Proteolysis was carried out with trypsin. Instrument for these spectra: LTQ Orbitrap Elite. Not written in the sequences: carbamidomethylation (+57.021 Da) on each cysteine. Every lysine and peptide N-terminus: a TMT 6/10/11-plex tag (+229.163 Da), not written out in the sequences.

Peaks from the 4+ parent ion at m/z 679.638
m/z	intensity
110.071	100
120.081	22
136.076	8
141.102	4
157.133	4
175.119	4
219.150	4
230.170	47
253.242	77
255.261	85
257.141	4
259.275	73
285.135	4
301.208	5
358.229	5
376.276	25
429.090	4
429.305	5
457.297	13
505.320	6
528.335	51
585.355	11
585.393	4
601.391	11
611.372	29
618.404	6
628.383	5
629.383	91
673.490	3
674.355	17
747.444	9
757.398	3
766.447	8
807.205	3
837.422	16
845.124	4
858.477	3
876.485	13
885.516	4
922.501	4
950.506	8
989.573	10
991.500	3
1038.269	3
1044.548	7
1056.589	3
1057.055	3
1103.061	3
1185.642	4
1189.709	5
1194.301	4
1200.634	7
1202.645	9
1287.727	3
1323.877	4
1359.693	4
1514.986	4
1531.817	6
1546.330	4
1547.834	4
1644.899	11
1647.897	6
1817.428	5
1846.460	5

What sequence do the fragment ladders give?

The precursor is at m/z 679.638, its charge is 4+, and its neutral mass is 2714.523 Da.

y-ion ladder, read starting at the C-terminus, from H2O plus a proton (19.018):
y1 376.276: +357.258 = K(+229.16)
y2 505.320: +129.044 = E
y3 618.404: +113.084 = L/I
y4 747.444: +129.040 = E
y5 876.485: +129.041 = E
y6 989.573: +113.088 = L/I
How far from the last y ion to MH+? 1725.96 = an unassigned stretch

b ladder (N-terminus first), start = proton (1.007):
b1 301.208: +300.201 = A with the terminal +229.16
b2 358.229: +57.021 = G
b3 457.297: +99.068 = V
b4 528.335: +71.038 = A
b5 629.383: +101.048 = T
b6 766.447: +137.064 = H

b 766.447 plus y 989.573 differs from the neutral mass plus two protons by 960.52 = an unassigned stretch

Combined: AGVATH(960.52 Da)LEELEK. These steps give only the mass of each gap. Each L may be isoleucine.

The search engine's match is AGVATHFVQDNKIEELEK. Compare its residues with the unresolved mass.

The gap of 960.52 is FVQDNK(+229.16), calculated 960.523.
The peptide's calculated mass is 2714.521 Da.

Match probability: 99%
Identified fragments: 110.071 imm(H); 120.081 imm(F); 230.170 intact tag; 257.141 internal HF-CO; 285.135 internal HF; 301.208 b1; 358.229 b2; 376.276 y1; 429.305 a3; 457.297 b3; 505.320 y2; 528.335 b4; 585.393 internal NKI; 601.391 a5; 611.372 b5-H2O; 618.404 y3; 629.383 b5; 747.444 y4; 766.447 b6; 858.477 y5-H2O; 876.485 y5; 989.573 y6